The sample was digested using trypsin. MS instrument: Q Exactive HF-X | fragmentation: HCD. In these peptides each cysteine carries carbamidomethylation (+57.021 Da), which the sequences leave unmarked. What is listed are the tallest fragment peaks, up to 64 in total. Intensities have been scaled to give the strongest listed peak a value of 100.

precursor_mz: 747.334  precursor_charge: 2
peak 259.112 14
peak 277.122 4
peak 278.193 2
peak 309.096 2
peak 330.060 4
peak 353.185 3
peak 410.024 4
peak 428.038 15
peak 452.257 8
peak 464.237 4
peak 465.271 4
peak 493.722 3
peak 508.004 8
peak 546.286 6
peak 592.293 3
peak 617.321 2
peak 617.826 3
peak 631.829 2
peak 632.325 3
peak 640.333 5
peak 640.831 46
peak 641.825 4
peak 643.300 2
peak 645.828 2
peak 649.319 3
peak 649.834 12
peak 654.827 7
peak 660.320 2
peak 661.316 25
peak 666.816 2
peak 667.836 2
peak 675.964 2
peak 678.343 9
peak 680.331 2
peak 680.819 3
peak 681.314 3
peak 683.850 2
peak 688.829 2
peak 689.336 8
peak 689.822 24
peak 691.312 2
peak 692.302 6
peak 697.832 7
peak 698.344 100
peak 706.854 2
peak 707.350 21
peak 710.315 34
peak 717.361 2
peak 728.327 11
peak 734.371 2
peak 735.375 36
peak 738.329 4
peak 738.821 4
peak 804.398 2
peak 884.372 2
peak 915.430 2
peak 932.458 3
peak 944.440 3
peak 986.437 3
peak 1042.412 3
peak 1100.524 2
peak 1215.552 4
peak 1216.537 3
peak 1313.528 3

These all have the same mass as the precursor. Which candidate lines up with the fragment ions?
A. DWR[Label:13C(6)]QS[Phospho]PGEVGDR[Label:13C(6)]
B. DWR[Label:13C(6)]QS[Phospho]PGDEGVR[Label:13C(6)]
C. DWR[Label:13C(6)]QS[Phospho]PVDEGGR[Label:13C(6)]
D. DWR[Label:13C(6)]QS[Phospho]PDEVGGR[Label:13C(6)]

Selected: A, DWR[Label:13C(6)]QS[Phospho]PGEVGDR[Label:13C(6)]. Matched b and y ions: 8 for A, 5 for B, 5 for C and 5 for D.

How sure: 99%
Annotation: 353.19 = y3, 452.26 = y4, 464.24 = b3, 592.29 = b4, 640.83 = y11-H3PO4²⁺, 661.32 = b5-H3PO4, 680.82 = y11-H2O²⁺, 681.31 = y11-H2O²⁺ M+1, 689.82 = y11²⁺, 698.34 = prec-H3PO4²⁺, 717.36 = y7-H2O, 735.38 = y7, 738.33 = prec-H2O²⁺, 738.82 = prec-NH3²⁺, 804.40 = y8-H3PO4, 932.46 = y9-H3PO4, 944.44 = b8-H3PO4, 1042.41 = b8, 1100.52 = b10-H3PO4, 1215.55 = b11-H3PO4, 1313.53 = b11